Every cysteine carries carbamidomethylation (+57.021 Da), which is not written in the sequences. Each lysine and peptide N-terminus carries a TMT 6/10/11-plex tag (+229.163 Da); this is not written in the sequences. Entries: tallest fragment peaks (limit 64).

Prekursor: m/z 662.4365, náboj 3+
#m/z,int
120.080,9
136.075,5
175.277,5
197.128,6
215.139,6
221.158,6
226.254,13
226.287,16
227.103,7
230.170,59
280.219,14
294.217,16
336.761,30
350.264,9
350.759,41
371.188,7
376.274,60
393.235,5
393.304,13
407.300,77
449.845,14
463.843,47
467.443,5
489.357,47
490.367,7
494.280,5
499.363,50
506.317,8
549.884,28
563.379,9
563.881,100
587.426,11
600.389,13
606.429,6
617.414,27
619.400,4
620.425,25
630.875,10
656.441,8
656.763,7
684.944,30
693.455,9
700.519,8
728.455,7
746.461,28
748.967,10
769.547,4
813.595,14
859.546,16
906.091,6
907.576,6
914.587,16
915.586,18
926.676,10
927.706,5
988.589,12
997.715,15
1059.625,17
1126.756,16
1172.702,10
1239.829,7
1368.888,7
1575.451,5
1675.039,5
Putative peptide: KILLAELEQLK
Conf.: almost certain
Mods: only the fixed ones
Formula: C84[13C]12H168N17[15N]3O23
Mass error: -1.4 ppm
Bond coverage: 10 of 10
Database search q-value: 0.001
Species: Homo sapiens
Neutral mass: 1984.288 Da
Specificity: one end was not made by the enzyme
Order not shown by the fragments: none
Labelled peaks: 376.274: y1, 489.357: y2, 617.414: y3, 746.461: y4, 859.546: y5, 988.589: y6, 1059.625: y7, 1172.702: y8, 587.426: b1, 294.217: b1 2+, 700.519: b2, 350.759: b2 2+, 813.595: b3, 407.300: b3 2+, 926.676: b4, 463.843: b4 2+, 997.715: b5, 499.363: b5 2+, 1126.756: b6, 563.881: b6 2+, 1239.829: b7, 620.425: b7 2+, 1368.888: b8, 684.944: b8 2+, 748.967: b9 2+, 600.389: y3-NH3, 728.455: y4-H2O, 656.441: parent-H2O 3+, 656.763: parent-NH3 3+, 371.188: internal-LEQ, 230.170: tag ion

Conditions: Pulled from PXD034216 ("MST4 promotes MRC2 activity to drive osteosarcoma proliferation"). The sample derives from Homo sapiens. Experimental condition: strain: SaOS-2; material: osteosarcoma cells; tmt mix: MST4 overexpression and empty vector control, three replicates each. Peptides were produced with trypsin as the protease. Acquisition details: instrument Orbitrap Fusion, fragmentation HCD.